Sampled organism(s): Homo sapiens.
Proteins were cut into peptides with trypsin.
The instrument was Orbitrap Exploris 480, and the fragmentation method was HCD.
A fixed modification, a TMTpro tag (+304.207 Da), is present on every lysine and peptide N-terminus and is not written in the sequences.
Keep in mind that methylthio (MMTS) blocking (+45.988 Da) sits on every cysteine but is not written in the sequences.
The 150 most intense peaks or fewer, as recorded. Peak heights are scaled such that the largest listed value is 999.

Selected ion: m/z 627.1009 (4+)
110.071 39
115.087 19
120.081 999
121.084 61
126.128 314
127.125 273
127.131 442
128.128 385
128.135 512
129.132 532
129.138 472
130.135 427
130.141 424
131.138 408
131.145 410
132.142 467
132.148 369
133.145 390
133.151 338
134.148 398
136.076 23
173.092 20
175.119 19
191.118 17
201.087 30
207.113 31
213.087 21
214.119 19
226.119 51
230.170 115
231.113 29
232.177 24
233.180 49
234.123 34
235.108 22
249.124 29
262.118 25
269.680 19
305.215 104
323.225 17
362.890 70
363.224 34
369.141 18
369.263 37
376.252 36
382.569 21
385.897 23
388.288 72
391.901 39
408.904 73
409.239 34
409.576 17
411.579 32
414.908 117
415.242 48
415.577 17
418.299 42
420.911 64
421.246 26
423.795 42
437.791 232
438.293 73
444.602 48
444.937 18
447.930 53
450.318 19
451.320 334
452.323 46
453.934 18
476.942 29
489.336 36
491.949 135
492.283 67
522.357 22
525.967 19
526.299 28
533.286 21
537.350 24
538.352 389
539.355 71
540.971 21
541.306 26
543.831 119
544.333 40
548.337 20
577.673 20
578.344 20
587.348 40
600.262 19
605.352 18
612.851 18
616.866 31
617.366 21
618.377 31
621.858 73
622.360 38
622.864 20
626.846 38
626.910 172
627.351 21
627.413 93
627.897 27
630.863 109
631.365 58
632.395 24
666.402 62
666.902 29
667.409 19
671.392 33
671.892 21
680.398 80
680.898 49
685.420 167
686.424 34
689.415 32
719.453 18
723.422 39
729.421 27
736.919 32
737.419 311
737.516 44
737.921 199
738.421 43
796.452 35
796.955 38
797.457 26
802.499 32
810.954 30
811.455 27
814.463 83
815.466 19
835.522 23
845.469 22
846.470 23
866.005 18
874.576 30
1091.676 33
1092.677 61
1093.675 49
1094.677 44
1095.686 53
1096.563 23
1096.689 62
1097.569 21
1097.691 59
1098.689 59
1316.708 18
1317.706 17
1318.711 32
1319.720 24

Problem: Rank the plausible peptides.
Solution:
1. KHPDSSVNFAEFSK, 99%

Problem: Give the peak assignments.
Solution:
- 110.071: immonium H
- 120.081: immonium F
- 121.084: immonium F isotope
- 126.128: tag reporter
- 127.125: tag reporter
- 127.131: tag reporter
- 128.128: tag reporter
- 128.135: tag reporter
- 129.132: tag reporter
- 129.138: tag reporter
- 130.135: tag reporter
- 130.141: tag reporter
- 131.138: tag reporter
- 131.145: tag reporter
- 132.142: tag reporter
- 132.148: tag reporter
- 133.145: tag reporter
- 133.151: tag reporter
- 134.148: tag reporter
- 173.092: internal AE-CO
- 201.087: internal AE
- 207.113: internal FS-CO
- 213.087: internal PD
- 214.119: internal VN
- 234.123: internal NF-CO
- 235.108: internal FS
- 262.118: internal NF
- 269.680: y2++
- 305.215: intact tag
- 362.890: b4+++
- 363.224: b4+++ isotope
- 369.263: b1++
- 391.901: b5+++
- 420.911: b6+++
- 421.246: b6+++ isotope
- 437.791: b2++
- 438.293: b2++ isotope
- 451.320: y1
- 452.323: y1 isotope
- 453.934: b7+++
- 491.949: b8+++
- 492.283: b8+++ isotope
- 538.352: y2
- 539.355: y2 isotope
- 540.971: b9+++
- 541.306: b9+++ isotope
- 543.831: b4++
- 544.333: b4++ isotope
- 578.344: b5-H2O++
- 587.348: b5++
- 600.262: internal PDSSVN
- 621.858: b6-H2O++
- 622.360: b6-H2O++ isotope
- 622.864: b6-H2O++ 2nd isotope
- 630.863: b6++
- 631.365: b6++ isotope
- 667.409: y3-H2O
- 671.392: b7-H2O++
- 671.892: b7-H2O++ isotope
- 680.398: b7++
- 680.898: b7++ isotope
- 685.420: y3
- 686.424: y3 isotope
- 737.419: b8++
- 737.516: b1
- 737.921: b8++ isotope
- 738.421: b8++ 2nd isotope
- 796.452: y4-H2O
- 797.457: y4-H2O isotope
- 810.954: b9++
- 811.455: b9++ isotope
- 814.463: y4
- 815.466: y4 isotope
- 846.470: b10++
- 874.576: b2

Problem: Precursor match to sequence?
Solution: Since the calculated m/z is 627.1034, the error works out to -4.0 ppm.